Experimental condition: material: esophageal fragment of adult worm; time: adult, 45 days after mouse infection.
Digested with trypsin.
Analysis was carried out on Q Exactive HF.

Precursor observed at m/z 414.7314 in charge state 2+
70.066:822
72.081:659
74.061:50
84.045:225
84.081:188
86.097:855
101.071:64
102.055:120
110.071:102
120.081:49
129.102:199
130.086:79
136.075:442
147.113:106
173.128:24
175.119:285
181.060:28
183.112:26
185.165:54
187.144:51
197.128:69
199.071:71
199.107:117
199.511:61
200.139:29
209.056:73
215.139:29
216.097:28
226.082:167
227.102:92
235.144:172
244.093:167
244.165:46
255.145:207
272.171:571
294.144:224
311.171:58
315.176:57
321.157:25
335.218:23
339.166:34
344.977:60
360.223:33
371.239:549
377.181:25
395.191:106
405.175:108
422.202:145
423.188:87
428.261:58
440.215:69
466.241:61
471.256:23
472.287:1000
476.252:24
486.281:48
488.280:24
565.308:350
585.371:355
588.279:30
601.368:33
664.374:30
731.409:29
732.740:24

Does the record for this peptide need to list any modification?
No, nothing to report.

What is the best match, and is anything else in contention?
1. ENLTVPR: 0.99

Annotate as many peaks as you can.
imm(P) at 70.066, imm(V) at 72.081, imm(T) at 74.061, imm(E-18) at 84.045, imm(L/I) at 86.097, a1 at 102.055, y1 at 175.119, internal-LT-28 at 187.144, internal-VP at 197.128, internal-LT at 215.139, a2 at 216.097, b2-18 at 226.082, b2 at 244.093, y2-17 at 255.145, y2 at 272.171, b3-18 at 339.166, y3 at 371.239, b4-18 at 440.215, y4 at 472.287, y5 at 585.371

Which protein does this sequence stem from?
Fer-1-related (A0A5K4EP01), residues 1138 to 1144 (not unique: other genes encoding it, 4).